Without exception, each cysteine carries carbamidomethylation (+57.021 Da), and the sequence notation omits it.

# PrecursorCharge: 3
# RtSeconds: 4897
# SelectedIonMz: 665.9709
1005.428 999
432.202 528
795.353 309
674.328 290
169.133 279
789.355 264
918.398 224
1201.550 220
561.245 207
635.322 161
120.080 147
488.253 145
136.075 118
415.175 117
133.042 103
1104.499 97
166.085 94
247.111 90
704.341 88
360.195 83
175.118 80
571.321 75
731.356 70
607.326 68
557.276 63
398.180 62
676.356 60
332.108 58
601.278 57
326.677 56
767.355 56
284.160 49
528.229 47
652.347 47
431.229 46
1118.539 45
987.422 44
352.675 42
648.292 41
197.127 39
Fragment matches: y1 +R at 175.118, y3 +PC at 432.202, y4 +E at 561.245, y5 +L at 674.328, y6 +D at 789.355, y7 +E at 918.398, y8 +S at 1005.428, y9 +V at 1104.499, y10 +P at 1201.550, y10²⁺ at 601.278, b2 +VM[+15.9949] at 247.111, b3 +L at 360.195, b4 +A at 431.229, b5 +G at 488.253, b6 +F at 635.322, b7 +C at 795.353, y3-NH3 at 415.175, y8-H2O at 987.422, b6-CH4SO at 571.321, b7-CH4SO at 731.356, a6 at 607.326, a7 at 767.355, int. PV-CO at 169.133, int. PV at 197.127, int. PVS at 284.160, int. SED at 332.108, int. PVSED at 528.229, imm F at 120.080, imm C(cam) at 133.042
Best hit: VM[+15.9949]LAGFCPVSEDLEPCR
Conf.: 99%
Theoretical neutral mass: 1994.8900 Da | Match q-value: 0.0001 | From protein: Allyl alcohol dehydrogenase-like protein (KIW84_025105, A0A9D4YIK9) | Protein positions: 68-84 | Species: Pisum sativum | Order not fixed by the main ion series: V1-M2, P15-C16

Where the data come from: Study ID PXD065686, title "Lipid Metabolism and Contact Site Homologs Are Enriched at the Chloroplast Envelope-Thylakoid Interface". Sample from Lathyrus oleraceus. Recorded for this sample: material: chloroplast membrane fraction; extract: sucrose gradient membrane fraction, in-gel tryptic digest. Peptides were generated by digestion with trypsin. Tandem mass spectra were obtained on Orbitrap Eclipse.